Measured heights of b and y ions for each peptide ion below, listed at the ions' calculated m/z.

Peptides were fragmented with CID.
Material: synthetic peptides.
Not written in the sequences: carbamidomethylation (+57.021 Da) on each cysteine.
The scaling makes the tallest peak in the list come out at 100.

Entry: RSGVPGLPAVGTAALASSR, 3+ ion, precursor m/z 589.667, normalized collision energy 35
934.547: 3 b10+
835.478: 13 b9+
833.448: 15 y9+
796.941: 7 b18++
776.426: 7 y8+
764.441: 2 b8+
762.431: 2 y17++
753.425: 51 b17++
733.920: 7 y16++
709.909: 100 b16++
684.386: 7 y15++
675.378: 27 y7+
674.391: 76 b15++
667.389: 36 b7+
617.849: 37 b14++
604.341: 26 y6+
582.330: 22 b13++
554.305: 7 b6+
550.807: 21 y12++
546.812: 13 b12++
533.304: 26 y5+
502.280: 1 y11++
497.283: 4 b5+
496.288: 13 b11++
467.777: 39 b10++
466.762: 3 y10++
420.220: 34 y4+
418.243: 10 b9++
417.227: 2 y9++
400.230: 4 b4+
388.717: 2 y8++
382.724: 6 b8++
349.183: 38 y3+
334.198: 5 b7++
301.162: 1 b3+
262.151: 15 y2+
244.140: 1 b2+
175.119: 2 y1+

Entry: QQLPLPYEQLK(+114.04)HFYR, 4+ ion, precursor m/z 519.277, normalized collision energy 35
852.946: 1 y12++
747.878: 38 y10++
726.896: 1 b11++
699.352: 16 y9++
649.348: 1 y14+++
617.820: 8 y8++
606.661: 22 y13+++
580.345: 8 b5+
568.967: 69 y12+++
553.299: 2 y7++
536.616: 2 y11+++
498.921: 100 y10+++
489.269: 2 y6++
485.251: 2 y3+
467.261: 7 b4+
432.727: 2 y5++
412.216: 1 y8+++
370.208: 3 b3+

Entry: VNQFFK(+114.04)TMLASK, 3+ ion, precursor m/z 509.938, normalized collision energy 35
979.500: 2 b7+
892.492: 3 y7+
878.452: 3 b6+
714.869: 82 y11++
691.350: 4 b11++
657.847: 34 y10++
650.354: 100 y6+
647.834: 5 b10++
636.314: 38 b5+
612.316: 4 b9++
593.818: 38 y9++
555.774: 10 b8++
549.307: 33 y5+
520.284: 36 y8++
490.253: 13 b7++
489.246: 28 b4+
446.750: 67 y7++
439.730: 19 b6++
418.266: 67 y4+
342.177: 20 b3+
325.681: 6 y6++
305.182: 19 y3+
275.157: 4 y5++
234.145: 9 y2+
214.119: 16 b2+

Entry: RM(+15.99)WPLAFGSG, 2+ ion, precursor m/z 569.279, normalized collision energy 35
975.487: 9 b8+
918.465: 27 b7+
834.414: 3 y8+
771.397: 37 b6+
700.360: 14 b5+
648.335: 13 y7+
587.276: 1 b4+
551.282: 18 y6+
531.763: 100 b9++
490.223: 14 b3+
488.247: 13 b8++
459.736: 10 b7++
438.198: 13 y5+
367.161: 21 y4+
350.684: 1 b5++
304.144: 2 b2+
220.093: 6 y3+
163.071: 1 y2+

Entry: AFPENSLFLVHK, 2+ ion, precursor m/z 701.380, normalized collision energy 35
1183.647: 7 y10+
1118.588: 2 b10+
957.552: 3 y8+
843.509: 2 y7+
665.861: 2 y11++
643.393: 3 y5+
592.327: 100 y10++
496.324: 2 y4+
383.240: 1 y3+
284.172: 2 y2+

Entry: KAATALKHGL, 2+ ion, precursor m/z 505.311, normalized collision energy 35
881.520: 67 y9+
810.483: 59 y8+
739.446: 37 y7+
684.440: 100 b7+
638.398: 28 y6+
567.361: 24 y5+
556.345: 28 b6+
454.277: 20 y4+
443.261: 15 b5+
441.264: 61 y9++
439.764: 72 b9++
411.253: 39 b8++
405.745: 9 y8++
372.224: 11 b4+
370.227: 4 y7++
342.724: 2 b7++
326.182: 91 y3+
271.176: 4 b3+
200.139: 7 b2+
189.123: 4 y2+

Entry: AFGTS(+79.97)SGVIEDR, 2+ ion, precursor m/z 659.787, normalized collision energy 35
1144.456: 5 b11+
1100.462: 23 y10+
1043.441: 5 y9+
1029.429: 5 b10+
942.393: 24 y8+
900.386: 5 b9+
787.302: 5 b8+
775.394: 33 y7+
688.362: 33 y6+
631.341: 100 y5+
624.269: 27 y11++
550.735: 32 y10++
544.180: 6 b5+
532.273: 88 y4+
522.224: 9 y9++
471.700: 10 y8++
419.188: 59 y3+
388.201: 1 y7++
377.182: 11 b4+
290.146: 24 y2+
276.134: 8 b3+
219.113: 11 b2+

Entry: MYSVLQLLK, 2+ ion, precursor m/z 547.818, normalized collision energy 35
963.587: 15 y8+
948.522: 9 b8+
835.438: 4 b7+
800.524: 100 y7+
722.354: 2 b6+
713.492: 11 y6+
614.424: 21 y5+
594.296: 3 b5+
501.340: 11 y4+
482.297: 3 y8++
481.212: 2 b4+
382.143: 5 b3+
373.281: 4 y3+
295.111: 25 b2+
260.197: 3 y2+

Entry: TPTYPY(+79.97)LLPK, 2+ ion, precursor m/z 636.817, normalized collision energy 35
1126.522: 3 b9+
1074.527: 15 y8+
1029.469: 24 b8+
973.479: 23 y7+
916.385: 13 b7+
810.416: 100 y6+
803.301: 2 b6+
713.363: 3 y5+
586.294: 33 y9++
560.271: 2 b5+
537.767: 11 y8++
487.243: 4 y7++
470.334: 7 y4+
463.219: 15 b4+
405.712: 35 y6++
357.250: 26 y3+
300.155: 3 b3+
244.166: 22 y2+
199.108: 6 b2+

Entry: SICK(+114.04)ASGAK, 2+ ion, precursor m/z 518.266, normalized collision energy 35
889.420: 9 b8+
835.409: 38 y7+
818.383: 4 b7+
761.361: 3 b6+
675.378: 16 y6+
674.329: 7 b5+
603.292: 7 b4+
474.750: 8 y8++
445.213: 2 b8++
433.241: 16 y5+
418.208: 100 y7++
409.695: 16 b7++
381.184: 4 b6++
362.203: 12 y4+
361.154: 10 b3+
337.668: 1 b5++
302.150: 1 b4++
275.171: 4 y3+
218.150: 1 y2+
217.124: 1 y5++
201.123: 9 b2+

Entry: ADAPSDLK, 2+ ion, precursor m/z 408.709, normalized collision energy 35
745.373: 6 y7+
670.304: 3 b7+
630.346: 88 y6+
559.309: 100 y5+
557.220: 21 b6+
462.256: 15 y4+
375.224: 3 y3+
373.190: 6 y7++
315.676: 42 y6++
280.158: 6 y5++
260.197: 27 y2+
258.108: 36 b3+
187.071: 36 b2+
147.113: 6 y1+

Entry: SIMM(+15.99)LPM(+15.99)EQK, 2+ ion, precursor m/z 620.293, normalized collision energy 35
1093.473: 9 b9+
1039.462: 17 y8+
965.414: 5 b8+
908.422: 19 y7+
836.371: 4 b7+
761.386: 24 y6+
689.336: 1 b6+
648.302: 59 y5+
592.283: 40 b5+
576.777: 5 y9++
551.249: 2 y4+
520.235: 100 y8++
479.199: 13 b4+
454.714: 3 y7++
404.214: 3 y3+
332.164: 3 b3+
275.171: 2 y2+
201.123: 4 b2+

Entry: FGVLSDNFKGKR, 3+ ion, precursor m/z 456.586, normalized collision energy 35
619.309: 2 b6+
610.841: 95 y11++
597.319: 1 b11++
582.330: 60 y10++
533.272: 100 b10++
504.282: 1 b5+
476.254: 46 y8++
432.738: 7 y7++
417.250: 5 b4+
375.224: 11 y6++
360.235: 2 y3+
304.166: 16 b3+
205.097: 18 b2+
175.119: 2 y1+

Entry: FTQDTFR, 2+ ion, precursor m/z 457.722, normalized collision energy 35
767.368: 12 y6+
666.321: 100 y5+
593.257: 1 b5+
538.262: 31 y4+
492.209: 5 b4+
423.235: 9 y3+
384.188: 10 y6++
377.182: 3 b3+
333.664: 13 y5++
322.187: 4 y2+
249.123: 33 b2+
175.119: 3 y1+